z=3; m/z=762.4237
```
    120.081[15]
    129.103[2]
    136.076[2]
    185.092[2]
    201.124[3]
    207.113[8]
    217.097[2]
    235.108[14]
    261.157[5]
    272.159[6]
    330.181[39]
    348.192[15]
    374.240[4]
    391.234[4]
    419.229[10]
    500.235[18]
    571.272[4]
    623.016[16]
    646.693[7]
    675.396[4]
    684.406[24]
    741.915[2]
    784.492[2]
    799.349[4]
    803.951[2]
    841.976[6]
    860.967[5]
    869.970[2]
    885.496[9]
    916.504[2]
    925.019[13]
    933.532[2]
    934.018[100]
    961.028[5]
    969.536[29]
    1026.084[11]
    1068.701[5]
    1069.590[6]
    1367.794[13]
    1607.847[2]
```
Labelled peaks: y2 +NK 261.157; y3 +L 374.240; y7 784.492; y9 +RK 1068.701; y12 +PSN(deam) 1367.794; y12 2+ 684.406; y13 2+ +D 741.915; y15 2+ +SL 841.976; y16 2+ +S 885.496; y17 2+ +P 934.018; y18 2+ +A 969.536; y18 3+ 646.693; y19 2+ +I 1026.084; y20 2+ +S 1069.590; b2 +FS 235.108; b3 +I 348.192; b4 +A 419.229; y1-H2O 129.103; y12-H2O 2+ 675.396; y17-H2O 2+ 925.019; y18-NH3 2+ 961.028; b2-H2O 217.097; b3-H2O 330.181; a2 207.113; a4 391.234; internal PS 185.092; internal SI 201.124; internal SIA 272.159; internal PSSLD 500.235; immonium F 120.081
Assignment: FSIAPSSLDPSN(deam)RKPLTVLNK
Conf.: confident
Mods: deamidation on N12; Elemental formula: C102H169N27O32; Precursor mass error: +2.9 ppm; Backbone bonds with an ion: 12 of 20; Protein match: Serine/threonine-protein kinase PLK1 (PLK1, P53350); Residues: 325-345; Species: Homo sapiens; Order not fixed by the main ion series: S7-L8, P10-N12, R13-K14, P15-V18, N20-K21

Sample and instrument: The sample was taken from Homo sapiens. The proteins were cleaved with trypsin. MS/MS fragmentation: HCD.